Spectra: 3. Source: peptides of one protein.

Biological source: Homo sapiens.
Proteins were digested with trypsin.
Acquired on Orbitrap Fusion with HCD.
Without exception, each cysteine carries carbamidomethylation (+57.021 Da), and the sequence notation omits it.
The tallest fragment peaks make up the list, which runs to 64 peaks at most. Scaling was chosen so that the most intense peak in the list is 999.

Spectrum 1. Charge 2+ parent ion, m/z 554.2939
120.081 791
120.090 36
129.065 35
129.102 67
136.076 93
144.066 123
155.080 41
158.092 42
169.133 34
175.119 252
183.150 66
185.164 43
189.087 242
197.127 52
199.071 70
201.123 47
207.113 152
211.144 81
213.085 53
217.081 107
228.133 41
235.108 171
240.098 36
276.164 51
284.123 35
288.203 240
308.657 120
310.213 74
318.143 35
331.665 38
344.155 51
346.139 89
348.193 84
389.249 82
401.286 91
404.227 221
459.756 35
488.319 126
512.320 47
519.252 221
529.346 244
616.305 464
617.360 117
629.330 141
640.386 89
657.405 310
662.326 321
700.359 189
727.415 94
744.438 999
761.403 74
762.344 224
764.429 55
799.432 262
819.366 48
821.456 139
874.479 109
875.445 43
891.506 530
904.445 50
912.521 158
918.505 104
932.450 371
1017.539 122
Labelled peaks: 175.119 y1; 288.203 y2; 401.286 y3; 529.346 y4; 657.405 y5; 744.438 y6; 891.506 y7; 217.081 b2; 158.092 y1-NH3; 512.320 y4-NH3; 727.415 y6-NH3; 874.479 y7-NH3; 199.071 b2-H2O; 346.139 b3-H2O; 189.087 a2; 207.113 internal-FS-CO; 235.108 internal-FS; 344.155 internal-SQQ; 120.081 Imm-F
Best match: DTFSQQILR
Confidence: firm
Another precursor seems to contribute: VPLVAPEDLR, 2+, precursor 554.82. Ions: 197.127 b2; 310.213 b3; 629.330 y5; 700.359 y6; 799.432 y7; 912.521 y8

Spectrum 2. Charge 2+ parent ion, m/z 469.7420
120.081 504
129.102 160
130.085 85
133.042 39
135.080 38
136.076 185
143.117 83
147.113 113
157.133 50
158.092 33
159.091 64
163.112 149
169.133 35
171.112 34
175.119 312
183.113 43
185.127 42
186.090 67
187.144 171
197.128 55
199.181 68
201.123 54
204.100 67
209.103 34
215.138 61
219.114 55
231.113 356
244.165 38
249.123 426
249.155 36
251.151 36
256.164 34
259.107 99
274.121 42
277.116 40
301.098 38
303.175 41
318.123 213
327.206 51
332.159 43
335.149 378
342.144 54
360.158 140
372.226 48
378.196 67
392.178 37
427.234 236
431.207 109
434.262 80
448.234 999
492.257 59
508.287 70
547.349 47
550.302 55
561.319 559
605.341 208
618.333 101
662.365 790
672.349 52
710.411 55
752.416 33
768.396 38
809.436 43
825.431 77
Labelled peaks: 175.119 y1; 335.149 y2; 448.234 y3; 561.319 y4; 662.365 y5; 809.436 y6; 277.116 b2; 158.092 y1-NH3; 318.123 y2-NH3; 431.207 y3-NH3; 259.107 b2-H2O; 360.158 b3-H2O; 249.123 a2; 187.144 internal-TL-CO; 197.128 internal-TL-H2O; 215.138 internal-TL; 274.121 internal-LC; 120.081 Imm-F; 133.042 Imm-C(cam)
Best match: EFTLLCR
Confidence: firm

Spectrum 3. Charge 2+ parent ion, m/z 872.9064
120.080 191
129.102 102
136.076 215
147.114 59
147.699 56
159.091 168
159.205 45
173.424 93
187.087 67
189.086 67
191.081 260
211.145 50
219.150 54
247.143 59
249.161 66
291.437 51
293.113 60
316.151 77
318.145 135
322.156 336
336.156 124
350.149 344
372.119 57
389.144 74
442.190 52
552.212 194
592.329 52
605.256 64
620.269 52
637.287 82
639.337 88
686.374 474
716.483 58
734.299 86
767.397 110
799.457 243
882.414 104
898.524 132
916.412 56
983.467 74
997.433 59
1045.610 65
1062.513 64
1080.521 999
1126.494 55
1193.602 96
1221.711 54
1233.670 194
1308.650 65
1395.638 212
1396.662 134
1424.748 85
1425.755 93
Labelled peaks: 147.114 y1; 639.337 y5; 767.397 y6; 882.414 y7; 983.467 y8; 1080.521 y9; 1193.602 y10; 1308.650 y11; 1395.638 y12; 350.149 b2; 552.212 b4; 129.102 y1-H2O; 1062.513 y9-H2O; 322.156 a2; 211.145 internal-IP; 293.113 internal-YE; 316.151 internal-SDI; 389.144 internal-WSD; 442.190 internal-PTDQ; 605.256 internal-PTDQY; 734.299 internal-PTDQYE; 136.076 Imm-Y; 159.091 Imm-W
Best match: YWSDIPTDQYESLK
Confidence: firm

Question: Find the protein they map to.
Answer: Importin-13 (IPO13, O94829).

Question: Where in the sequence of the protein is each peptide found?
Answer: YWSDIPTDQYESLK (89-102), DTFSQQILR (924-932), EFTLLCR (946-952).

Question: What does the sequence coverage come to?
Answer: Residues covered: 30; residues in the protein: 963; coverage: 3%.